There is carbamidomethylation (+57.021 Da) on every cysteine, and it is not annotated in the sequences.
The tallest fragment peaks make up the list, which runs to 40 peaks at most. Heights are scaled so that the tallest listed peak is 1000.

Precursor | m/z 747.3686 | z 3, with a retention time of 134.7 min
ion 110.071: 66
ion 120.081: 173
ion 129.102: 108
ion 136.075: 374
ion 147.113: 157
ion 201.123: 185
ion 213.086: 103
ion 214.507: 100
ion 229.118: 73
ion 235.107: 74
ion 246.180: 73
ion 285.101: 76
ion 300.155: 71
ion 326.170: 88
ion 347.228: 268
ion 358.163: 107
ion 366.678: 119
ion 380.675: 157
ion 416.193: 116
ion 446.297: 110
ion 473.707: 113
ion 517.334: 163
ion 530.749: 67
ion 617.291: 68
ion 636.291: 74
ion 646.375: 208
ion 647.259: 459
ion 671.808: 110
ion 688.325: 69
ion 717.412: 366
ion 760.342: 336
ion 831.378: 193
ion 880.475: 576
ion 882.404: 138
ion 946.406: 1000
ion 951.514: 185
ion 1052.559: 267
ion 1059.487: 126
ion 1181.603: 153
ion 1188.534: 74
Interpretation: HM(+15.99)FTNLADIETAYAEAVTVK
How sure: 99%
Alternative assignments: -
PTMs: oxidation on M2
Chemical formula: C99H154N24O33S
Share of listed intensity explained: 92%
Bond coverage: 16 of 19
Precursor neutral mass: 2239.084 Da
Stretches of unproven order: H1-M2, F3-N5
Fragment assignments: 946.406 is b(8) | 880.475 is y(8) | 647.259 is b(5) | 136.075 is imm Y | 717.412 is y(7) | 760.342 is b(6) | 347.228 is y(3) | 1052.559 is y(10) | 646.375 is y(6) | 831.378 is b(7) | 201.123 is VT internal | 951.514 is y(9) | 120.081 is imm F | 517.334 is y(5) | 147.113 is y(1) | 380.675 is b(6) 2+ | 1181.603 is y(11) | 882.404 is b(8)-CH4SO | 1059.487 is b(9) | 416.193 is b(7) 2+ | 473.707 is b(8) 2+ | 671.808 is b(12)-H2O 2+ | 446.297 is y(4) | 129.102 is y(1)-H2O | 358.163 is DIE internal | 285.101 is b(2) | 235.107 is AY internal | 1188.534 is b(10) | 636.291 is b(11)-H2O 2+ | 246.180 is y(2) | 229.118 is DI internal | 300.155 is LAD internal | 110.071 is imm H

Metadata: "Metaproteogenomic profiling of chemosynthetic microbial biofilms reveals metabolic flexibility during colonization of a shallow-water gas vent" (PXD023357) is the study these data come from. Conditions of this sample: organism: microbial mat metagenome (Epsilon- and Gammaproteobacteria); material: filamentous microbial biofilm; setting: shallow-water marine gas vent, about 3 m depth; extract: total protein, Laemmli buffer and urea, in-gel trypsin digest; method: label-free nanoLC-MS/MS, C18, Q Exactive HF, data-dependent acquisition. Enzyme used for proteolysis: trypsin.